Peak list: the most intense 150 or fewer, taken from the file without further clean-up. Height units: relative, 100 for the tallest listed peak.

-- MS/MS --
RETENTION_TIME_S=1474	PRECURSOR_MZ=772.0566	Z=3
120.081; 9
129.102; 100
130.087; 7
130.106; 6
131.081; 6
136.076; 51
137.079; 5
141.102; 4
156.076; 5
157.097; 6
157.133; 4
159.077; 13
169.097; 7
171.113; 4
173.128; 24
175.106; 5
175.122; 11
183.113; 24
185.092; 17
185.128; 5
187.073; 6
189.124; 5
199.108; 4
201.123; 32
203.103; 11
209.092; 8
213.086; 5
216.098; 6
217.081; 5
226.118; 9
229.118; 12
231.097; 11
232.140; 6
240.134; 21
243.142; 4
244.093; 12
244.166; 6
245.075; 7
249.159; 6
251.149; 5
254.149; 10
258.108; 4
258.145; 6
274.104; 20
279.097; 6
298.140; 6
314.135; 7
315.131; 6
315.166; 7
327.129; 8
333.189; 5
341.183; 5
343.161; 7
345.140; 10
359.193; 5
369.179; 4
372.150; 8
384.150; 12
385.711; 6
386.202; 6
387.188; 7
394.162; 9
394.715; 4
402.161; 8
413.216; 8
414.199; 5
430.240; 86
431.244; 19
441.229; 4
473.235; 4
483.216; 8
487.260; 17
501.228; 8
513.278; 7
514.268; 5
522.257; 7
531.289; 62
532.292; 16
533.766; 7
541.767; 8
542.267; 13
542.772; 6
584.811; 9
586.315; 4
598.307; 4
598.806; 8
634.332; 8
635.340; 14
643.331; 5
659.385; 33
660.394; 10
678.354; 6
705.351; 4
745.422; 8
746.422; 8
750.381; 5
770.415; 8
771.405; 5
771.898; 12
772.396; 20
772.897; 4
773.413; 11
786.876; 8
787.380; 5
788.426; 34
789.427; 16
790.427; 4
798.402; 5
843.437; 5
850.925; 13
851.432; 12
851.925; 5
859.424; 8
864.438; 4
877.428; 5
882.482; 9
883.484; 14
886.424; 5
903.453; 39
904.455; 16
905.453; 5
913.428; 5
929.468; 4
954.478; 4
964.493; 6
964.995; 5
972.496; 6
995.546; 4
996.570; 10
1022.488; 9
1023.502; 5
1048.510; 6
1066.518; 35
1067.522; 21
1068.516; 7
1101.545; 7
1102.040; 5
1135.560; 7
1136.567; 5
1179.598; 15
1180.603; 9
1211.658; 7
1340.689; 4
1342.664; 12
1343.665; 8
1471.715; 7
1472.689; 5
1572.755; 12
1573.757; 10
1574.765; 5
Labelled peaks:
ion	m/z
y1 +R	175.122
y2 +G	232.140
y3 +T	333.189
y4 +P	430.240
y5 +T	531.289
y6 +K	659.385
y7 +E	788.426
y7^2+	394.715
y8 +D	903.453
y9 +Y	1066.518
y9^2+	533.766
y10 +L	1179.598
y11 +Y	1342.664
y12 +E	1471.715
y13 +T	1572.755
y13^2+	786.876
y14^2+ +K	850.925
y17^2+ +AGV	964.493
y19^3+ +AD	705.351
b2 +IS	201.123
b4 +AD	387.188
b10	972.496
b11 +Y	1135.560
y4-17	413.216
y5-18	513.278
y7-18	770.415
y7-18^2+	385.711
y7-17^2+	386.202
y8-17	886.424
y9-18	1048.510
b2-18	183.113
b3-18	254.149
b4-18	369.179
a2	173.128
a3	244.166
a4	359.193
int(GV-28)	129.102
int(SA-28)	131.081
int(GV)	157.097
int(SA)	159.077
int(TP-28)	171.113
int(AD)	187.073
int(TP)	199.108
int(TE-28)	203.103
int(TE-18)	213.086
int(DE-28)	217.081
int(TE)	231.097
int(EK-18)	240.134
int(DAG)	244.093
int(DE)	245.075
int(ADA)	258.108
int(EK)	258.145
int(SAD)	274.104
int(YD)	279.097
int(ADAG)	315.131
int(DAGV)	343.161
int(SADA)	345.140
int(TEY)	394.162
int(KTEY)	522.257
imm(Y)	136.076
int(GV-28) isotope	130.106
imm(Y) isotope	137.079
y4 isotope	431.244
y5 isotope	532.292
y6 isotope	660.394
y13^2+ isotope	787.380
y7 isotope	789.427
y7 2nd isotope	790.427
y14^2+ isotope	851.432
y8 isotope	904.455
y8 2nd isotope	905.453
y17^2+ isotope	964.995
y9 isotope	1067.522
y9 2nd isotope	1068.516
b11 isotope	1136.567
y10 isotope	1180.603
y11 isotope	1343.665
y13 isotope	1573.757
y13 2nd isotope	1574.765
Ranking: {"ISADAGVKTEYLYDEKTPTGR": "very high"}
Modifications: none; Molecular formula: C101H160N26O36; Precursor error: -0.4 ppm; Intensity explained: 68%; Cleavages seen: 16 of 20; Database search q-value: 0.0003; Residues whose order the peaks leave open: I1-S2, A3-D4, A5-V7

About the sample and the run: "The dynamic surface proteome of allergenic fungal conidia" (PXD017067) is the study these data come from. Conditions of this sample: organism: Alternaria alternata; material: resting conidia. The digesting enzyme was trypsin. The peptides were measured on Q Exactive.